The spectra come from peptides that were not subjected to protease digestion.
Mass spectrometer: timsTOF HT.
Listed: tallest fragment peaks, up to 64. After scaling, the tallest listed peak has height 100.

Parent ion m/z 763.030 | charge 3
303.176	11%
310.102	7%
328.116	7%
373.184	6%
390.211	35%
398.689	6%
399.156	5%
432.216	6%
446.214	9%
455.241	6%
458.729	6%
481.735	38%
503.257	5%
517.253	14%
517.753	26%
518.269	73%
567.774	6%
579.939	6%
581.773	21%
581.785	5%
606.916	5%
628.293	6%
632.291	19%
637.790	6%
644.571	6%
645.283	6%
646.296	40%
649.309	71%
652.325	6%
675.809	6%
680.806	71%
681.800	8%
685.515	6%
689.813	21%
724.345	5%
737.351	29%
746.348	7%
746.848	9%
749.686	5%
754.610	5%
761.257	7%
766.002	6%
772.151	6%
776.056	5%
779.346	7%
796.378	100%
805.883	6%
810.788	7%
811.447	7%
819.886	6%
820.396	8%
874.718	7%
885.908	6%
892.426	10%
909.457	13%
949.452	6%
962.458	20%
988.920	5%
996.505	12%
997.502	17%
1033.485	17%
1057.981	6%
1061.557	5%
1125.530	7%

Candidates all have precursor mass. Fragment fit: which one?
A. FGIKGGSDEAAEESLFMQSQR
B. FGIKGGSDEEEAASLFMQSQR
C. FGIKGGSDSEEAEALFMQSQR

Selected: A, FGIKGGSDEAAEESLFMQSQR.

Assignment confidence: 99%
Ion assignments:
mz,ion
303.18,y2
390.21,y3
518.27,y4
649.31,y5
796.38,y6
398.69,y6²⁺
909.46,y7
455.24,y7²⁺
996.51,y8
1125.53,y9
446.21,b9²⁺
962.46,b10
481.74,b10²⁺
1033.49,b11
517.25,b11²⁺
581.77,b12²⁺
646.30,b13²⁺
689.81,b14²⁺
746.35,b15²⁺
819.89,b16²⁺
949.45,b18²⁺
373.18,y3-NH3
632.29,y5-NH3
779.35,y6-NH3
892.43,y7-NH3
637.79,b13-NH3²⁺
680.81,b14-H2O²⁺
737.35,b15-H2O²⁺
746.85,b15²⁺ 13C